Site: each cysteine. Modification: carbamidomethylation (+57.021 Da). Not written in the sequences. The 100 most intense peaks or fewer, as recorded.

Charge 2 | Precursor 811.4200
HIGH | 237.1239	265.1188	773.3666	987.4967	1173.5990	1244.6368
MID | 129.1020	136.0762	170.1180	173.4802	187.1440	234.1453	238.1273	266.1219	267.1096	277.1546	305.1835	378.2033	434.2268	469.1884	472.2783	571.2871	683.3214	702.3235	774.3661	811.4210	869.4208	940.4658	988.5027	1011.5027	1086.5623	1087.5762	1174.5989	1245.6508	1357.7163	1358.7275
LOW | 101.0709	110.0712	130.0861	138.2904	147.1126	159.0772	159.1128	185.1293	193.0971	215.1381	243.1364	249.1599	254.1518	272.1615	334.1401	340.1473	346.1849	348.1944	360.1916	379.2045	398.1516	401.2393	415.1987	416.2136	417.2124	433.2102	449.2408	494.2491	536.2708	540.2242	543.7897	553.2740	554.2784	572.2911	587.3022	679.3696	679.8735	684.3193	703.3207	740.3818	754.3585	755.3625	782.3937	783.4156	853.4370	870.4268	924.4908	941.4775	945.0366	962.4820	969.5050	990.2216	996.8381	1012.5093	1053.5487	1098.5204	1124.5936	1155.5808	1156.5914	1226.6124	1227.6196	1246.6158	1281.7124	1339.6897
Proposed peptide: TYLASVK[hydroxyisobutyryl]AMHEASK
Probability: 0.90
Alternatives: n/a
PTMs: hydroxyisobutyrylation on K7
Theoretical neutral mass: 1620.8181 Da
Precursor mass error: +4.5 ppm
Explained intensity: 80%
Backbone bonds with an ion: 12 of 13
Source protein: Myc box-dependent-interacting protein 1 (Bin1, O08539)
Protein positions: 67-80
Taxon: Mus musculus
Neutral mass: 1620.825 Da
Order not fixed by the main ion series: T1-Y2
Peak annotations: 110.07 = Imm-H; 129.10 = y1-H2O; 130.09 = y1-NH3; 136.08 = Imm-Y; 147.11 = y1; 159.08 = internal AS; 185.13 = internal LA; 234.15 = y2; 237.12 = a2; 238.13 = a2 13C; 249.16 = internal YL-CO; 254.15 = internal LAS-H2O; 265.12 = b2; 266.12 = b2 13C; 267.11 = internal HE; 272.16 = internal LAS; 277.15 = internal YL; 305.18 = y3; 340.15 = internal AMH; 348.19 = internal YLA; 360.19 = b3-H2O; 378.20 = b3; 379.20 = b3 13C; 398.15 = internal MHE; 401.24 = internal SVK[hydroxyisobutyryl]; 416.21 = y4-H2O; 434.23 = y4; 449.24 = b4; 469.19 = internal AMHE; 472.28 = internal ASVK[hydroxyisobutyryl]; 494.25 = y8++; 536.27 = b5; 543.79 = y9++; 553.27 = y5-H2O; 554.28 = internal K[hydroxyisobutyryl]AMH; 571.29 = y5; 572.29 = y5 13C; 587.30 = y10++; 679.37 = y12++; 679.87 = y12++ 13C; 702.32 = y6; 703.32 = y6 13C; 773.37 = y7; 774.37 = y7 13C; 811.42 = p++; 987.50 = y8; 988.50 = y8 13C; 1086.56 = y9; 1155.58 = y10-H2O; 1156.59 = y10-H2O 13C; 1173.60 = y10; 1174.60 = y10 13C; 1226.61 = y11-H2O; 1227.62 = y11-H2O 13C; 1244.64 = y11; 1245.65 = y11 13C; 1339.69 = y12-H2O; 1357.72 = y12; 1358.73 = y12 13C

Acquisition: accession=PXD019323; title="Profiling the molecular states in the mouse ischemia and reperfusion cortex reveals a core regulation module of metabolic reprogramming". Sample from Mus musculus. Protease used: trypsin. Instrument: Q Exactive Plus (fragmentation by HCD).